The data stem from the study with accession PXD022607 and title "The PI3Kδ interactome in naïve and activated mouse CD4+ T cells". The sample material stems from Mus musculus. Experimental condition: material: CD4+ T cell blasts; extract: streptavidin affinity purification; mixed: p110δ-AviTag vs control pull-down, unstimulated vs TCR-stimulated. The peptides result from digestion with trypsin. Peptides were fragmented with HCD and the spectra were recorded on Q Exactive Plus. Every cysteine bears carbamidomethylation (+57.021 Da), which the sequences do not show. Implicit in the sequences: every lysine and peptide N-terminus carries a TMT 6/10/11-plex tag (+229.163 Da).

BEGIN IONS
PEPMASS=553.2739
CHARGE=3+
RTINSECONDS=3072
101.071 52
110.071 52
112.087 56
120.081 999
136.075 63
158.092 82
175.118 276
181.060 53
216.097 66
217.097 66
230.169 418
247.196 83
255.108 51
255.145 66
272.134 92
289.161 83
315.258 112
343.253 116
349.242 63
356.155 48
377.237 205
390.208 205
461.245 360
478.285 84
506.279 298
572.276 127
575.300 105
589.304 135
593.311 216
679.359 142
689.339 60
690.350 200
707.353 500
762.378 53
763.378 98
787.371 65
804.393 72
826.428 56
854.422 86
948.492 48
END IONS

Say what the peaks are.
[(120.081, "Imm-F"), (707.353, "b4"), (230.169, "intact tag"), (461.245, "y4"), (506.279, "b2"), (175.118, "y1"), (593.311, "b3"), (377.237, "b1"), (390.208, "y3"), (690.350, "y6"), (679.359, "a4"), (589.304, "y5"), (572.276, "y5-NH3"), (575.300, "b3-H2O"), (272.134, "y2-NH3"), (854.422, "b5"), (478.285, "a2"), (289.161, "y2"), (158.092, "y1-NH3"), (804.393, "y7"), (216.097, "NT internal"), (787.371, "y7-NH3"), (349.242, "a1"), (689.339, "b4-H2O"), (826.428, "a5"), (112.087, "Imm-R-NH3"), (101.071, "Imm-Q")]

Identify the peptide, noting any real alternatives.
  FESNFNTQATNR	99%

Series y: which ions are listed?
y1, y2, y3, y4, y5, y6 and y7.

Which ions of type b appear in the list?
b1, b2, b3, b4 and b5.

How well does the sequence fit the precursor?
The calculated value is m/z 553.2759, and the resulting error is -3.6 ppm.

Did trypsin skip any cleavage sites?
Count: 0.